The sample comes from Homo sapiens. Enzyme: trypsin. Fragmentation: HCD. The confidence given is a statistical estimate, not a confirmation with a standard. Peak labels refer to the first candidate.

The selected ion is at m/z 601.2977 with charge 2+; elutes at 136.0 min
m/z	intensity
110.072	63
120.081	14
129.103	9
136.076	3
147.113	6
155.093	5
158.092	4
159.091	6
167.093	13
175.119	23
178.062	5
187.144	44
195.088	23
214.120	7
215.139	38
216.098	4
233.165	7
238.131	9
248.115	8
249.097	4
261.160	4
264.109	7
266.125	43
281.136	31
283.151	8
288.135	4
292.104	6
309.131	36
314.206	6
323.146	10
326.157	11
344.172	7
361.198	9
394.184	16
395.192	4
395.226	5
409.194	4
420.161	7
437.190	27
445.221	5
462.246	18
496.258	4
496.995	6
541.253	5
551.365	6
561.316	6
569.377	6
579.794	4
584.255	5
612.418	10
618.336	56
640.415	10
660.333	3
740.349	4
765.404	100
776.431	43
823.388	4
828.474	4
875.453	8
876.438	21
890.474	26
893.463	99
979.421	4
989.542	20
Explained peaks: 175.119 [y1 +R], 361.198 [y2 +W], 462.246 [y3 +T], 561.316 [y4 +V], 618.336 [y5 +G], 765.404 [y6 +F], 893.463 [y7 +Q], 309.131 [b3 +[Carbamyl]-AGH], 437.190 [b4 +Q], 584.255 [b5 +F], 740.349 [b7 +GV], 158.092 [y1-NH3], 344.172 [y2-NH3], 445.221 [y3-NH3], 875.453 [y7-H2O], 876.438 [y7-NH3], 420.161 [b4-NH3], 823.388 [b8-H2O], 281.136 [a3], 409.194 [a4], 167.093 [internal GH-CO], 195.088 [internal GH], 238.131 [internal HQ-CO], 266.125 [internal HQ], 288.135 [internal TW], 323.146 [internal GHQ], 110.072 [imm H], 120.081 [imm F], 159.091 [imm W]
What it could be:
1. [Carbamyl]-AGHQFGVTWR [confident]
Mods: carbamylation on the N-terminus; Molecular formula: C54H76N18O14; Calculated mass: 1200.5788 Da; Mass error: +1.7 ppm; Intensity explained: 65%; Cleavages seen: 7 of 9; Species: Homo sapiens; Stretches of unproven order: A1-H3